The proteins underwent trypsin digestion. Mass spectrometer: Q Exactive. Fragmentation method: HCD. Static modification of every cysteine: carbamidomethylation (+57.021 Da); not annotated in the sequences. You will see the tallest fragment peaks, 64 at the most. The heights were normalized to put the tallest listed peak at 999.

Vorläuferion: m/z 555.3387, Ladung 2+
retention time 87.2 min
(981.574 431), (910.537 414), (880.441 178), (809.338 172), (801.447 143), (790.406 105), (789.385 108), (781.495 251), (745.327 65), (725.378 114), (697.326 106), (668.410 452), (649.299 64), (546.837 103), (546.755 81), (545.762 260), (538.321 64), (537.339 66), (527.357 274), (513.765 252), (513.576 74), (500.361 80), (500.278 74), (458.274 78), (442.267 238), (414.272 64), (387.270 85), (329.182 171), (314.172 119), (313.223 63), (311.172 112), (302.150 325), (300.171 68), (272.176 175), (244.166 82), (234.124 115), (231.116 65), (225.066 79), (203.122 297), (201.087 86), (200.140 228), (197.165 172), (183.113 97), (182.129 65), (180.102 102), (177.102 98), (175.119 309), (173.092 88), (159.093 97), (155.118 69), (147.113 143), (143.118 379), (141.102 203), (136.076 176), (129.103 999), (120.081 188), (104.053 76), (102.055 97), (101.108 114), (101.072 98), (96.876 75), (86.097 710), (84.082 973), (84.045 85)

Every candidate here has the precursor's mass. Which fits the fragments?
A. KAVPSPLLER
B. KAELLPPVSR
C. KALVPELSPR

Chosen: B (KAELLPPVSR). Matches among the b and y ions: 4 for A, 9 for B and 6 for C.

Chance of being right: 0.99
Explained peaks:
| m/z | ion |
|---|---|
| 84.045 | E-H2O immonium |
| 84.082 | K-NH3 immonium |
| 86.097 | L/I immonium |
| 101.108 | a1 |
| 102.055 | E immonium |
| 175.119 | y1 |
| 182.129 | b2-H2O |
| 183.113 | b2-NH3 |
| 200.140 | b2 |
| 311.172 | b3-H2O |
| 314.172 | int AEL |
| 329.182 | b3 |
| 414.272 | a4 |
| 442.267 | b4 |
| 458.274 | y4 |
| 537.339 | b5-H2O |
| 538.321 | b5-NH3 |
| 668.410 | y6 |
| 781.495 | y7 |
| 910.537 | y8 |
| 981.574 | y9 |